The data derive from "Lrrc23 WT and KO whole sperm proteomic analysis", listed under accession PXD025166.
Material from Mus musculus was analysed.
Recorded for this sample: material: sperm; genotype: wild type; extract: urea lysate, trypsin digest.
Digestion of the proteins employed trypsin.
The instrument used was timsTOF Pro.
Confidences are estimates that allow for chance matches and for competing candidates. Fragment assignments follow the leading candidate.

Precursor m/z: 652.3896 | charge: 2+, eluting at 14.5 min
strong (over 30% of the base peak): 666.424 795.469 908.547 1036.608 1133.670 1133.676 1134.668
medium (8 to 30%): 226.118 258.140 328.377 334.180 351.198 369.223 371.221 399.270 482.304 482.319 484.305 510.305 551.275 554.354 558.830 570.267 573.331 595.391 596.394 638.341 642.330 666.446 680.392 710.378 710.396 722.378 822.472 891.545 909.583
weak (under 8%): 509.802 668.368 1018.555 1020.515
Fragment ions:
int PQ: 226.118
y3: 369.223
y4: 482.304
y9-H2O++: 509.802
y9-NH3++: 510.305
y10-NH3++: 558.830
y5: 595.391
b5: 638.341
y6: 666.424
y7: 795.469
b7: 822.472
y8: 908.547
y9: 1036.608
y10: 1133.670
y10 isotope: 1134.668
Proposed peptide: [Carbamidomethyl]-LPQLEALLPPR
Assignment confidence: probable
Also possible: none in contention
Chemical formula: C60H102N16O16 | Precursor mass error: -1.0 ppm | Bond coverage: 8 of 10 | Organism: Mus musculus | Stretches of unproven order: P9-R11